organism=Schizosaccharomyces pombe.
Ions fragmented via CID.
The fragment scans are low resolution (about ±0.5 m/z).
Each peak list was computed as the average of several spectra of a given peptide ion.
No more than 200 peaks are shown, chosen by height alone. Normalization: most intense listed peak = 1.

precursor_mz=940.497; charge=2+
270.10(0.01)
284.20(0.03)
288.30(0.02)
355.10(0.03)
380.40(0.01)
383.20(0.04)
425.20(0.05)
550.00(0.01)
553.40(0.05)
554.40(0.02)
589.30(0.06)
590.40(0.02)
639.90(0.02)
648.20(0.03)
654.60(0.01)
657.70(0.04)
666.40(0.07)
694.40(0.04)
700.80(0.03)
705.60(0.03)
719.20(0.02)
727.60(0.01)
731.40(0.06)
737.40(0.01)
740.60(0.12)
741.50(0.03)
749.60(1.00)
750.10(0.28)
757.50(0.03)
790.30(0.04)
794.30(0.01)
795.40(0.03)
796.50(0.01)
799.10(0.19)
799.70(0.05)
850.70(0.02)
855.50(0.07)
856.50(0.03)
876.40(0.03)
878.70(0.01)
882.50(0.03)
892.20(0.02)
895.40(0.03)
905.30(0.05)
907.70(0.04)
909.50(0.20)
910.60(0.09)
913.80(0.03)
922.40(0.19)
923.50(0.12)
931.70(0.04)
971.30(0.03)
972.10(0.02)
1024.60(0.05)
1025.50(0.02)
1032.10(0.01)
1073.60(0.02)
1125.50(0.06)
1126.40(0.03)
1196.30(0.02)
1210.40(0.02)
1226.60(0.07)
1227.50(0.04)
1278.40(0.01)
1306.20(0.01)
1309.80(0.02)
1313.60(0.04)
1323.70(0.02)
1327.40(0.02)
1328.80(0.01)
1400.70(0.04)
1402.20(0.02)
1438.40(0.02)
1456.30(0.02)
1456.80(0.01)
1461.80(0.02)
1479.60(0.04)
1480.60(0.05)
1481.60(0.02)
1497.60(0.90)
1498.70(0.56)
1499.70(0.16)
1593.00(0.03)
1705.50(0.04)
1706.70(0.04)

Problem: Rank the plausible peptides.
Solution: GLLVPSSTTDNELQHLR, secure, 99%

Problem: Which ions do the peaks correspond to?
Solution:
mz,ion
749.60,y13 2+
1497.60,y13
1498.70,y13 isotope
909.50,y7
799.10,y14 2+
740.60,y13-H2O 2+
910.60,y7 isotope
666.40,y5
1226.60,y10
855.50,y15 2+
1125.50,y9
1024.60,y8
425.20,y3
553.40,y4
1480.60,y13-NH3
1400.70,y12
931.70,p-H2O 2+
1479.60,y13-H2O
1313.60,y11
383.20,b4
1227.50,y10 isotope
1126.40,y9 isotope
284.20,b3
700.80,y12 2+
971.30,b10
795.40,y6
554.40,y4 isotope
1025.50,y8 isotope
1309.80,b13-H2O
288.30,y2
1481.60,y13-NH3 isotope
796.50,y6 isotope

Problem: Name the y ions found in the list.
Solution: y2, y3, y4, y5, y6, y7, y8, y9, y10, y11, y12, y13, y14 and y15.